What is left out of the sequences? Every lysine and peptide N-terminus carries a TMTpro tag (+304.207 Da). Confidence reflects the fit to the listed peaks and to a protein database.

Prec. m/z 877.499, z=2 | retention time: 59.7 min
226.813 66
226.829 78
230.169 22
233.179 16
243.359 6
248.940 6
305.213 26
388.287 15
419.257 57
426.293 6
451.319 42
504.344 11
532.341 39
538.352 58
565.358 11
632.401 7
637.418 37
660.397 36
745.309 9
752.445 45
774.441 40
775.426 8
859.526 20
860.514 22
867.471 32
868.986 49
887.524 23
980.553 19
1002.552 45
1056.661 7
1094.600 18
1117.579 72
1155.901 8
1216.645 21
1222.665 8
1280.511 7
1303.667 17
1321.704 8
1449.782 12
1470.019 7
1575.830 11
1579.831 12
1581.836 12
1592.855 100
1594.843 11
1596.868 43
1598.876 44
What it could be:
#1 NLQNLDDVSK (prob. 99%)
Mods: only the fixed ones | Calculated monoisotopic mass: 1752.9867 Da | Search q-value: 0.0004 | From protein: Peptidase C39-like domain-containing protein (Bd1053, Q6MP16) | Residues: 199-208 | Precursor neutral mass: 1752.983 Da | Order taken from the database: none
Peaks accounted for: {"b7": 1117.579, "y2": 538.352, "b1": 419.257, "precursor-NH3 2+": 868.986, "b6": 1002.552, "y4": 752.445, "y1": 451.319, "b4": 774.441, "b2": 532.341, "y3": 637.418, "b3": 660.397, "y5": 867.471, "tag ion": 305.213, "b5": 887.524, "b8": 1216.645, "a5": 859.526, "y6": 980.553, "y7": 1094.600, "b9": 1303.667, "a2": 504.344, "y8": 1222.665, "a3": 632.401}

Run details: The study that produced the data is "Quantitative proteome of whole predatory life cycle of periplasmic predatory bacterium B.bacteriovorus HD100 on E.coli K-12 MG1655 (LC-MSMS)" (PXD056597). The sample derives from Bdellovibrio bacteriovorus HD100. Sample details: strain: HD100 and K-12 MG1655; material: cell pellet; genotype: wild type; medium: Ca/HEPES buffer. Digestion was done with trypsin. The experiment used Orbitrap Fusion Lumos as its mass spectrometer.